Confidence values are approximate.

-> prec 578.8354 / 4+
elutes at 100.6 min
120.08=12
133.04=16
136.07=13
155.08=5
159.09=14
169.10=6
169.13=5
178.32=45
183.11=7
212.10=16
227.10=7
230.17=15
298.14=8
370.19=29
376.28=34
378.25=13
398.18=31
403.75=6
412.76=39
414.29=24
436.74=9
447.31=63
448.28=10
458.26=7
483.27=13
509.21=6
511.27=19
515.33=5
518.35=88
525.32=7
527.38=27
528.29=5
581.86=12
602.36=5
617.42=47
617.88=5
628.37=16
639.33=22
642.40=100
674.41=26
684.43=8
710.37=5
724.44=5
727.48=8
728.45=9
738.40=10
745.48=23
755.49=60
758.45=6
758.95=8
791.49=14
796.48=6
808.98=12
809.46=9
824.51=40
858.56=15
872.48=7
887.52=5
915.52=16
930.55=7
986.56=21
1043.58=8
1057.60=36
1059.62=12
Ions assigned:
y(1) 376.28
y(2) 447.31
y(3) 518.35
y(4) 617.42
y(5) 745.48
y(6) 858.56
y(10) 2+ 628.37
b(2) 414.29
b(3) 527.38
b(4) 642.40
b(5) 755.49
b(6) 915.52
b(7) 986.56
b(8) 1057.60
y(5)-NH3 728.45
a(6) 887.52
int PG 155.08
int AP 169.10
int PGG 212.10
int PGGW 398.18
int PGGWL 511.27
int PGGWLQ 639.33
imm C(cam) 133.04
imm W 159.09
whole tag 230.17
Candidate peptides:
- [TMT6plex]-ALLDLC[Carbamidomethyl]AAPGGWLQVAAK[TMT6plex] - almost certain, 99%
Formula: C100[13C]8H176N24[15N]2O27S | Monoisotopic mass: 2311.3128 Da | Error: -0.1 ppm | Intensity explained: 61% | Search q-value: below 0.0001 | Source protein: pre-rRNA 2'-O-ribose RNA methyltransferase FTSJ3 (FTSJ3, Q8IY81) | Species: Homo sapiens | Order not fixed by the main ion series: A1-L2, P9-W12

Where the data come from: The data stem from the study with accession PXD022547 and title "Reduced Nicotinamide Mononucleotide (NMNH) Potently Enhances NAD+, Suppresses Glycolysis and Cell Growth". Species sampled: Homo sapiens. Proteins were cut into peptides with trypsin. Fragmentation by HCD; spectra measured on Orbitrap Fusion Lumos.